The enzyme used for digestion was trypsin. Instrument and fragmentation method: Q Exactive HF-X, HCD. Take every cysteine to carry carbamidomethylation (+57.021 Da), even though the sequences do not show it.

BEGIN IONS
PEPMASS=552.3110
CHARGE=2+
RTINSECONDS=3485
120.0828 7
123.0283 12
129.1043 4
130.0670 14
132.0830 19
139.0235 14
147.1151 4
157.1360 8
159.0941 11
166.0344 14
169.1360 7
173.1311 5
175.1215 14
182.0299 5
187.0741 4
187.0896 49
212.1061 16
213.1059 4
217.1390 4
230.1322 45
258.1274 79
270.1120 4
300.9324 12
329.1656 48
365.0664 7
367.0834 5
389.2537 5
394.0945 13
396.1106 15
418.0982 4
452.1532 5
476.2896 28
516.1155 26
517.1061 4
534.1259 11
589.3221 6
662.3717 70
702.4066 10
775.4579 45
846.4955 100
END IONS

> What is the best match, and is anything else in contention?
AWAIWSTLR (confidence 99%)

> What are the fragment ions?
m/z 846.4955: y7
m/z 258.1274: b2
m/z 662.3717: y5
m/z 329.1656: b3
m/z 775.4579: y6
m/z 230.1322: a2
m/z 476.2896: y4
m/z 175.1215: y1
m/z 159.0941: imm W
m/z 389.2537: y3

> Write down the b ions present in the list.
b2 and b3.

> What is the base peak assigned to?
At m/z 846.4955 the ion is y7, which denotes the last 7 residues (AIWSTLR), charge 1+.

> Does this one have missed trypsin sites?
It has none.